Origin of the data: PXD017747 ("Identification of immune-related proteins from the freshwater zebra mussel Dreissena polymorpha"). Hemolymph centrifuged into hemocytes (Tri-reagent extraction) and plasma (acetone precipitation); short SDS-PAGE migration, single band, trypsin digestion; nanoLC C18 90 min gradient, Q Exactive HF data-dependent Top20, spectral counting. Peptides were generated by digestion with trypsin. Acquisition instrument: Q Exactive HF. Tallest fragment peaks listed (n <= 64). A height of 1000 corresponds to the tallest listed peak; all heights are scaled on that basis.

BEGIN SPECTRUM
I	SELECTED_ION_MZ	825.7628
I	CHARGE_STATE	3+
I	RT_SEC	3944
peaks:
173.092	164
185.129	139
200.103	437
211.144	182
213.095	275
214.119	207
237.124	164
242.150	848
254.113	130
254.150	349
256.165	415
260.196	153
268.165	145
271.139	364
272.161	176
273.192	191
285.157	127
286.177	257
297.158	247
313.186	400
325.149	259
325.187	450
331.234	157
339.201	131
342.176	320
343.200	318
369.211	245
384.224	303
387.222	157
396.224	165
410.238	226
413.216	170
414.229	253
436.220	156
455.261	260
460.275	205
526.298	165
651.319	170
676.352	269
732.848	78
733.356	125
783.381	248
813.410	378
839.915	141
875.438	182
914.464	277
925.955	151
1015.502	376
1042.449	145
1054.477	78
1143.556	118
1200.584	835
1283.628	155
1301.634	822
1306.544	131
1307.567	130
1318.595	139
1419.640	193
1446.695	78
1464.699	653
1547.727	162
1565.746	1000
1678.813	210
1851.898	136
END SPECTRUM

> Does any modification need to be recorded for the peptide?
Negative.

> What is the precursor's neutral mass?
Applying (m/z − 1.00728) × 3 yields 2474.267 Da.

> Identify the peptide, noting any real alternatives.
{"AAIQAAVTAITYTGQTTHTDEAIK": "99%"}

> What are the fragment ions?
173.092 int(TA) | 185.129 int(AI) | 200.103 int(QA) | 242.150 int(IQ) | 254.150 int(AVT-H2O) | 256.165 b3 | 260.196 y2 | 268.165 int(TAI-H2O) | 271.139 int(QAA) | 272.161 int(AVT) | 286.177 int(TAI) | 313.186 int(AIQ) | 331.234 y3 | 343.200 int(AAVT) | 384.224 b4 | 387.222 int(TAIT) | 455.261 b5 | 460.275 y4 | 526.298 b6 | 651.319 y12++ | 676.352 y6 | 732.848 y13++ | 733.356 y13++ isotope | 783.381 y14++ | 813.410 y7 | 839.915 y15++ | 875.438 y16++ | 914.464 y8 | 925.955 y17++ | 1015.502 y9 | 1143.556 y10 | 1200.584 y11 | 1283.628 y12-H2O | 1301.634 y12 | 1446.695 y13-H2O | 1464.699 y13 | 1547.727 y14-H2O | 1565.746 y14 | 1678.813 y15

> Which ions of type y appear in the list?
y2, y3, y4, y6, y7, y8, y9, y10, y11, y12, y13, y14, y15, y16 and y17.

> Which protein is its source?
Uncharacterized protein (DPMN_176532, A0A9D4E9N2), residues 364 to 387.

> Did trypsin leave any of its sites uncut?
None present.